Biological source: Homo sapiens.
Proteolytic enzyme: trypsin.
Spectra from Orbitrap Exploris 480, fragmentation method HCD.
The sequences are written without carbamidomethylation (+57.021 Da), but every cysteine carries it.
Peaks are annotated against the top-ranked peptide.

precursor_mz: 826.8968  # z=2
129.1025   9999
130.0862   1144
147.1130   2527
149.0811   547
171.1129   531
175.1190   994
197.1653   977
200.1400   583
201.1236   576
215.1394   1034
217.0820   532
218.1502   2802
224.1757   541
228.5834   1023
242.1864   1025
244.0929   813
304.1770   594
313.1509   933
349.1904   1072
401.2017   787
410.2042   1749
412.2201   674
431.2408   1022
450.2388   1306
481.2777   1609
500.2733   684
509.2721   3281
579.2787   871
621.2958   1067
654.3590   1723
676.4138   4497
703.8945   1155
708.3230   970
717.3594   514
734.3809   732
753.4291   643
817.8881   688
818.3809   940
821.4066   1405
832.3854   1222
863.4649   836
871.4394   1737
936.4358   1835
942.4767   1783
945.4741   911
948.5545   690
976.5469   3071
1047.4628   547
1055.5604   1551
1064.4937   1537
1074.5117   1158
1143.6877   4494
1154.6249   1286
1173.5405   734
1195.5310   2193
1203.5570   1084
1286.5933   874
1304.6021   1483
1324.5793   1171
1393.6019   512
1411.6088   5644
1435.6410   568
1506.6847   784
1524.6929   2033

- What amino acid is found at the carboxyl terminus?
  Residue: lysine (K).

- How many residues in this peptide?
  It has 14 residues.

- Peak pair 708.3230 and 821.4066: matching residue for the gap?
  The residue matching the gap of 113.0836 is leucine or isoleucine (L/I), residue mass 113.0841.

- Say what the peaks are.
  147.11 is y1 +K | 218.15 is y2 +A | 349.19 is y3 +M | 450.24 is y4 +T | 579.28 is y5 +E | 708.32 is y6 +E | 821.41 is y7 +L | 936.44 is y8 +D | 1064.49 is y9 +Q | 1195.53 is y10 +M | 1324.58 is y11 +E | 1411.61 is y12 +S | 1524.69 is y13 +L | 242.19 is b2 +KL | 717.36 is b6 | 832.39 is b7 +D | 945.47 is b8 +L | 1074.51 is b9 +E | 1203.56 is b10 +E | 1304.60 is b11 +T | 1435.64 is b12 +M | 1506.68 is b13 +A | 129.10 is y1-18 | 130.09 is y1-17 | 200.14 is y2-18 | 201.12 is y2-17 | 1047.46 is y9-17 | 1393.60 is y12-18 | 224.18 is b2-18 | 1286.59 is b11-18 | 817.89 is precursor-18^2 | 818.38 is precursor-17^2 | 217.08 is int. SE | 244.09 is int. QD

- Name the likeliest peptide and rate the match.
  KLSEMQDLEETMAK (confidence 0.99)

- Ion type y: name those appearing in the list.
  y1, y2, y3, y4, y5, y6, y7, y8, y9, y10, y11, y12 and y13.

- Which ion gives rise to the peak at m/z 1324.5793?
  What appears at m/z 1324.5793 is y11, namely the last 11 residues (EMQDLEETMAK), charge 1+.

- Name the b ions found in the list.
  b2, b6, b7, b8, b9, b10, b11, b12 and b13.